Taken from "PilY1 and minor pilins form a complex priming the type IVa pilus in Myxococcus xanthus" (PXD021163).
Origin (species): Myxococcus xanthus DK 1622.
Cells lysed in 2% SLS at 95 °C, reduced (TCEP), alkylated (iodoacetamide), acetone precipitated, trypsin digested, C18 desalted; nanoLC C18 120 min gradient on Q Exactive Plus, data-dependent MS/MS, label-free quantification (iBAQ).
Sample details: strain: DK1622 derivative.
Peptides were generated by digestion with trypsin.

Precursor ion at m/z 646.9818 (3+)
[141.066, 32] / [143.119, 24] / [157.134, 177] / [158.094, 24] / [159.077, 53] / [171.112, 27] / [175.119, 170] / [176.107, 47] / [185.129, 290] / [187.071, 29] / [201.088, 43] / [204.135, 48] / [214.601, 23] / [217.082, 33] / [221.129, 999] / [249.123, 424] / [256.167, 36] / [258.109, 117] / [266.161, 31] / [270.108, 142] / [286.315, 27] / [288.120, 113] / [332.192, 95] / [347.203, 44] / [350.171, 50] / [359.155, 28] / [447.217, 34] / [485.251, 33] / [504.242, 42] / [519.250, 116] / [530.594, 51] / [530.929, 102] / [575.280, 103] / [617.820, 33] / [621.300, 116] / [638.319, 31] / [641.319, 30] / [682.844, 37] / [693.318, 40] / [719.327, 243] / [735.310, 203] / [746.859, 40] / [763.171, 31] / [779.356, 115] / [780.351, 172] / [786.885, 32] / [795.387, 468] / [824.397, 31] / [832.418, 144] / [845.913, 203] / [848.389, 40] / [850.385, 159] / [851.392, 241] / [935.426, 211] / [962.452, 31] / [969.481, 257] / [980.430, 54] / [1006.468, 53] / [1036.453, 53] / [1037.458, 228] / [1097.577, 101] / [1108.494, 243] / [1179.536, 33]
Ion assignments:
ion	m/z
int LA-CO	157.134
y1-NH3	158.094
y1	175.119
int LA	185.129
int AE	201.088
int ES	217.082
a2	221.129
b2	249.123
int QE	258.109
int HK	266.161
b3	350.171
b4	447.217
y8++	485.251
y4	519.250
y13+++	530.594
y10++	617.820
int PEEHK	621.300
parent-NH3+++	641.319
y6	719.327
y12++	746.859
y13-NH3++	786.885
y13++	795.387
y7	832.418
y14++	845.913
y8	969.481
y9	1097.577
Putative IDs:
1. TFTPEEHKHLAESQER [very high, 99%]
Modified residues: none | Chemical formula: C83H127N25O29 | Calculated monoisotopic mass: 1937.9232 Da | Precursor error: +0.2 ppm | Explained intensity: 58% | Bond coverage: 10 of 15 | Species: Myxococcus xanthus
Looks chimeric with: ASEASLC(cam)AGDQGK, 2+, precursor 647.29. Ions: b2 159.077, y2 204.135, b3 288.120, y3 332.192, b4 359.155, y5 504.242, y6 575.280, y7 735.310, y8 848.389, y9 935.426, y10 1006.468